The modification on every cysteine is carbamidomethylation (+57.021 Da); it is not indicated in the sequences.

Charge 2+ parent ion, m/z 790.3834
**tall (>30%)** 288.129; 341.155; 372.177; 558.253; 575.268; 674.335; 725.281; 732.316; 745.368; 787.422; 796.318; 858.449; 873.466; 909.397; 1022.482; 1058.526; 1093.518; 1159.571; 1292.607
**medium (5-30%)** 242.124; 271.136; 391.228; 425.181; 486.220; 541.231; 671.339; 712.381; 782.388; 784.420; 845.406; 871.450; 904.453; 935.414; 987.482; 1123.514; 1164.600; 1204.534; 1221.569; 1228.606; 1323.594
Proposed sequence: WTAQALLANADM(+15.99)MK (about even, 45%); alternatively WTAQALLANADMM(+15.99)K (about even, 45%)
These differ only in where the modification sits.
Neutral mass: 1578.752 Da
Matched peaks for the leading candidate: 271.136 is int(AQA), 288.129 is b2, 341.155 is b3-18, 425.181 is y3, 541.231 is b5-17, 558.253 is b5, 671.339 is b6, 725.281 is y6, 732.316 is y7-64, 784.420 is b7, 796.318 is y7, 845.406 is y8-64, 909.397 is y8, 1022.482 is y9, 1093.518 is y10, 1221.569 is y11, 1228.606 is y12-64, 1292.607 is y12
Another precursor seems to contribute: FTGITAELAVPDSTR (2+, m/z 789.41): 575.268 is y5, 674.335 is y6, 745.368 is y7, 858.449 is y8, 1058.526 is y10, 1159.571 is y11

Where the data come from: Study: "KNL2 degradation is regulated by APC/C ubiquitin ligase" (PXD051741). The sample was prepared from Arabidopsis thaliana. Recorded for this sample: extract: IgG bead affinity purification, in-gel tryptic digest. The protease used was trypsin. Instrument for these spectra: maXis.